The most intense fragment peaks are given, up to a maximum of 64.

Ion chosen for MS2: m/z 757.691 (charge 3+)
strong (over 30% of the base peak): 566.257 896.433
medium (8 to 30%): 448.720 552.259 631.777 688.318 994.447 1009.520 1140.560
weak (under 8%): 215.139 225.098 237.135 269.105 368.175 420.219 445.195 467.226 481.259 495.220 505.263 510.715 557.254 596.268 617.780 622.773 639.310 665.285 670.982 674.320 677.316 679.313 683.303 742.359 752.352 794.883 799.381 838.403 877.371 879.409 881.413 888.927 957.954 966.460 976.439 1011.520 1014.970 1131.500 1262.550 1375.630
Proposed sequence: LEN(deam)HTSPDVHMLPGGGAHGSTR (90%)
Share of listed intensity explained: 89%; Bond coverage: 11 of 21; Protein: Potassium voltage-gated channel subfamily B member 1 (Kcnb1, Q03717); Neutral mass: 2270.051 Da; Residues the ladder does not order: L1-E2, N3-H4, P7-V9, G15-H18, G19-R22
Fragment ions: 896.433 is y10, 566.257 is b10++, 631.777 is b11++, 994.447 is b9, 448.720 is y10++, 1009.520 is y11, 688.318 is b12++, 1140.560 is y12, 799.381 is y9, 557.254 is b10-H2O++, 888.927 is y18++, 495.220 is b4, 639.310 is y13++, 838.403 is y17++, 368.175 is int VHM, 596.268 is b5, 622.773 is b11-H2O++, 794.883 is y16++, 215.139 is a2, 237.135 is int VH, 467.226 is a4, 505.263 is y11++, 683.303 is b6, 879.409 is y10-NH3, 976.439 is b9-H2O, 1014.970 is y20++, 1131.500 is b10, 1375.630 is b12, 269.105 is int HM, 420.219 is y4, 481.259 is int VHML, 665.285 is b6-H2O, 679.313 is b12-H2O++, 742.359 is y8, 877.371 is b8-H2O, 1262.550 is b11

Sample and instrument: The analysed material came from Mus musculus. Sample conditions: material: brain. The enzyme used for digestion was trypsin. Recorded on Q Exactive.